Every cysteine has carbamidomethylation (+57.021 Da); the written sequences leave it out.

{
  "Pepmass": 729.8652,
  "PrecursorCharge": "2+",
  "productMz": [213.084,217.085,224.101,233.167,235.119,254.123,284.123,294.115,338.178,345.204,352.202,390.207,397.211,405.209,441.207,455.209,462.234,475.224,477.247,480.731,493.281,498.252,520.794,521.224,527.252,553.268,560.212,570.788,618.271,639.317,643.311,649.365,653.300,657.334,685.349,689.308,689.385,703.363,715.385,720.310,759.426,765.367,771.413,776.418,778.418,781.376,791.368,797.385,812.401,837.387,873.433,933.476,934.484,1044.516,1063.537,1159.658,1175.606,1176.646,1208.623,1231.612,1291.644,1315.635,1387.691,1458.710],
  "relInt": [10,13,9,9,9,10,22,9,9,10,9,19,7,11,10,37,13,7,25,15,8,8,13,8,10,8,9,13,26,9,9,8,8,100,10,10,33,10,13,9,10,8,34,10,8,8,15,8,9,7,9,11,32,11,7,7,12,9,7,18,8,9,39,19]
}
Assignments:
y5 657.334
y7 933.476
y9 1175.606
y11 1387.691
b3 284.123
b4 397.211
b6 689.308
y2-H2O 235.119
y5-H2O 639.317
y8-H2O 1044.516
y11-H2O^2 685.349
internal FEK 405.209
internal PDLE 455.209
internal DLEY 521.224
internal EYLF 553.268
internal PDLEY 618.271
Peptide matches:
  APDLEYLFEKPH (prob. 99%)
Modified residues: none
Precursor mass error: -2.2 ppm
Matched intensity: 37%
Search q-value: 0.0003
Protein's organism: Mus musculus
Measured neutral mass: 1457.716 Da
Order taken from the database: P2-D3, F8-H12

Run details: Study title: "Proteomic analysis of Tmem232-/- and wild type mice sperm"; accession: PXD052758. The sample derives from Mus musculus. Enzymatic digestion was performed using trypsin. MS/MS acquired on timsTOF Pro. Where isotope peaks gave a fragment's charge, it was converted to its singly charged m/z.